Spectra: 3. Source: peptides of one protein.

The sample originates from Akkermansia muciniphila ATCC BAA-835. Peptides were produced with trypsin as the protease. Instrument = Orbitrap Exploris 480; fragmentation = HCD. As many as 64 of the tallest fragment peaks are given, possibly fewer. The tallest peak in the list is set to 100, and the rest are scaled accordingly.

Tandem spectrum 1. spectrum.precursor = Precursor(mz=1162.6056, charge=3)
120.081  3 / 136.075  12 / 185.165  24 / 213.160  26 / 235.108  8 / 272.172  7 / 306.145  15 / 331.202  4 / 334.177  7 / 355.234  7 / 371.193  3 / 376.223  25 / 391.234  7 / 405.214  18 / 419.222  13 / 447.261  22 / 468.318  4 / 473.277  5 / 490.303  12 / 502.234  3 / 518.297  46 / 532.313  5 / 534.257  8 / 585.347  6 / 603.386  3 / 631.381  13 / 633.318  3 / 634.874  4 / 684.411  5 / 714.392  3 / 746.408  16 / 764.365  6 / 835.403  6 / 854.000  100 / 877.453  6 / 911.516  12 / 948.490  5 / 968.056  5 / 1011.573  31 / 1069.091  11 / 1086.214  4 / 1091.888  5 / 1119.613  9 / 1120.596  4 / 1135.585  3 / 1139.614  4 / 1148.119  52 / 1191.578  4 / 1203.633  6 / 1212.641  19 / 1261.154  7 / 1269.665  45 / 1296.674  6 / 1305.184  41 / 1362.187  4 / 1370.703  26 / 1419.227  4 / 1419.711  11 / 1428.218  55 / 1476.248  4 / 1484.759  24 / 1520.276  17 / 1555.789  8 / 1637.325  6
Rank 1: IVYAAIDMANEGTDSIDPLEVITRAIENAKPR 0.99
Annotation: immonium Y 136.075, a2 185.165, b2 213.160, internal YA 235.108, y2 272.172, internal YAA 306.145, internal VYA 334.177, internal AAID 371.193, b3 376.223, internal VYAA 405.214, b4 447.261, a5 490.303, b5 518.297, y5 585.347, a6 603.386, b6 631.381, y11^2+ 634.874, y12^2+ 684.411, y6 714.392, b7 746.408, y15^2+ 854.000, b8 877.453, y16^2+ 911.516, b9 948.490, y17^2+ 968.056, y18^2+ 1011.573, y19^2+ 1069.091, y30^3+ 1091.888, y20^2+ 1119.613, y21-17^2+ 1139.614, y21^2+ 1148.119, b11 1191.578, y22-18^2+ 1203.633, y22^2+ 1212.641, y23-17^2+ 1261.154, y23^2+ 1269.665, y24-17^2+ 1296.674, y24^2+ 1305.184, y25-17^2+ 1362.187, y25^2+ 1370.703, y26-17^2+ 1419.711, y26^2+ 1428.218, y27-17^2+ 1476.248, y27^2+ 1484.759, y28^2+ 1520.276, y29^2+ 1555.789, y30^2+ 1637.325

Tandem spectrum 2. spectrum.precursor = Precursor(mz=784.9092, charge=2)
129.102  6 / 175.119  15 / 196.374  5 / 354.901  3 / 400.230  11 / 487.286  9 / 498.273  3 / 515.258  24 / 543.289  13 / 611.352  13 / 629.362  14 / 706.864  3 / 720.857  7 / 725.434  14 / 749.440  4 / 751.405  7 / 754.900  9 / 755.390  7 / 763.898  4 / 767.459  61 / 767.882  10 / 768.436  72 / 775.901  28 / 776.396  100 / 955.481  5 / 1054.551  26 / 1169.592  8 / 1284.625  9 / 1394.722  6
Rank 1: KRDDVHKMAQANR 0.99
Annotation: y1 175.119, b3 400.230, b4 515.258, y12^2+ 720.857, parent-18^2+ 775.901, parent-17^2+ 776.396, y8 955.481, y9 1054.551, y10 1169.592, y11 1284.625, b12 1394.722

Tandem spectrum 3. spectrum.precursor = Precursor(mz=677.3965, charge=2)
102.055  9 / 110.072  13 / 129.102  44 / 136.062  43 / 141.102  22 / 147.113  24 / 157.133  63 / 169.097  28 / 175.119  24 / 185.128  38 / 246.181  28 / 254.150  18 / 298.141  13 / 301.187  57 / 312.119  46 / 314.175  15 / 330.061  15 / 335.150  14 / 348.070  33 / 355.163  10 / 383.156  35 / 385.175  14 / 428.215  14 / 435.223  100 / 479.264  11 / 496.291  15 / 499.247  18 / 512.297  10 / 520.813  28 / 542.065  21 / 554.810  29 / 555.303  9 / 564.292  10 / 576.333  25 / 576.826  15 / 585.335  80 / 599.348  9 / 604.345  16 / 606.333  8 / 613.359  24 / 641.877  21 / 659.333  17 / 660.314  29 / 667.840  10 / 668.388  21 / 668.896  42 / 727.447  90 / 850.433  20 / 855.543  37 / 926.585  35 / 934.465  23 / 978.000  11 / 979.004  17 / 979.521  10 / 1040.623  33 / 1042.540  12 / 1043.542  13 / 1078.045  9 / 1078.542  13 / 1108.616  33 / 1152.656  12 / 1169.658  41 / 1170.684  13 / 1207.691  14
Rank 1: AIENAKPRVEVK 0.99
Annotation: immonium E 102.055, y1-18 129.102, y1 147.113, a2 157.133, b2 185.128, y2 246.181, b3 314.175, b4 428.215, b5 499.247, y9-17^2+ 512.297, y9^2+ 520.813, b10^2+ 554.810, y10-18^2+ 576.333, y10-17^2+ 576.826, y10^2+ 585.335, b11^2+ 604.345, y11^2+ 641.877, parent-18^2+ 668.388, y6 727.447, y7 855.543, y8 926.585, y9 1040.623, b10 1108.616, y10 1169.658, b11 1207.691

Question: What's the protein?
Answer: Small ribosomal subunit protein uS7 (rpsG, B2UMU3).

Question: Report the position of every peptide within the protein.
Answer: IVYAAIDMANEGTDSIDPLEVITRAIENAKPR (42-73), AIENAKPRVEVK (66-77), KRDDVHKMAQANR (138-150).

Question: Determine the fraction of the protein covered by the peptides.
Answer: The covered part amounts to 49 of 157 residues (31%).